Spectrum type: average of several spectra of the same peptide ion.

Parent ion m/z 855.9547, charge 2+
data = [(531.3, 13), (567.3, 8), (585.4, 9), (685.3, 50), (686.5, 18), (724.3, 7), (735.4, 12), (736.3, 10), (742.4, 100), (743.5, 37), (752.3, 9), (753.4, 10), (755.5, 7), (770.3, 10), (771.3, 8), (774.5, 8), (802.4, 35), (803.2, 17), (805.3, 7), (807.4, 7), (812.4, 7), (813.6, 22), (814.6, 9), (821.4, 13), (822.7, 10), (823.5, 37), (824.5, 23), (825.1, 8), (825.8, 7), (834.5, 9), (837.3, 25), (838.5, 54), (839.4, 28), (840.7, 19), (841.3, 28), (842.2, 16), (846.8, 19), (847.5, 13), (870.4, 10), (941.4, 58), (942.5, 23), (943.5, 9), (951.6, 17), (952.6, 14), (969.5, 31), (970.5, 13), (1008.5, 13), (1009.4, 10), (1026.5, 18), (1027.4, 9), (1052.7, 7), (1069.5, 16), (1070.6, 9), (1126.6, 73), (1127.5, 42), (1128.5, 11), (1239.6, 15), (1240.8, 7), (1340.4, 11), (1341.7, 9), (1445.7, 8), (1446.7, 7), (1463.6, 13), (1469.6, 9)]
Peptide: LQETLGQAGAGPGPSVTK
Match probability: 0.99
Other possibilities: -
Modified residues: none; Elemental formula: C73H123N21O26; Monoisotopic mass: 1709.8948 Da; Backbone bonds with an ion: 10 of 17; Protein match: Tyrosine-protein phosphatase non-receptor type 23 (Ptpn23, O88902); Species: Rattus norvegicus; Order not shown by the fragments: L1-Q2, E3-T4, G9-A10, P12-G13, P14-V16, T17-K18
Interpreted peaks: 531.3: y5 | 567.3: b5-18 | 585.4: b5 | 685.3: y7 | 724.3: y8-18 | 735.4: y16^2 | 742.4: y8 | 743.5: y8 13C | 752.3: b7-18 | 753.4: b7-17 | 770.3: b7 | 823.5: b8-18 | 824.5: b8-18 13C | 841.3: b8 | 842.2: b8 13C | 846.8: precursor-18^2 | 870.4: y10 | 941.4: y11 | 942.5: y11 13C | 969.5: b10 | 970.5: b10 13C | 1008.5: b11-18 | 1009.4: b11-18 13C | 1026.5: b11 | 1027.4: b11 13C | 1069.5: y12 | 1070.6: y12 13C | 1126.6: y13 | 1127.5: y13 13C | 1239.6: y14 | 1445.7: b16-18 | 1463.6: b16 | 1469.6: y16

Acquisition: The specimen is from Rattus norvegicus. Fragmentation technique: CID. Fragment masses are of low resolution, good to about 0.5 m/z.